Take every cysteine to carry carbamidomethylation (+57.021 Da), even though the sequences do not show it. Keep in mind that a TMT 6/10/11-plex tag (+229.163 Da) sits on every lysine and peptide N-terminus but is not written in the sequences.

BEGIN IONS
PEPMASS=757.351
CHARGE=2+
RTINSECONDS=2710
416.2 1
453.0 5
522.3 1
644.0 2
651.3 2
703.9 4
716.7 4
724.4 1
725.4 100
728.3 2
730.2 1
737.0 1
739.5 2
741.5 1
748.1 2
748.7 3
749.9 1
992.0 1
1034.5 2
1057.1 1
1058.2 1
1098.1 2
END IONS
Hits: {"YEENM(ox)WPGSR": "very likely"}
Modifications: oxidation on M5
Elemental formula: C63[13C]4H97N16[15N]O21S
Calculated monoisotopic mass: 1512.6870 Da
Matched intensity: 3%
Precursor neutral mass: 1512.687 Da
Marked peaks:
| m/z | ion |
|---|---|
| 416.2 | y4 |
| 522.3 | b2 |
| 651.3 | b3 |

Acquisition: Sample source (organism): Homo sapiens. The digestion used trypsin. The instrument was Orbitrap Fusion, and the fragmentation method was CID. Fragment m/z values are accurate only to about 0.5.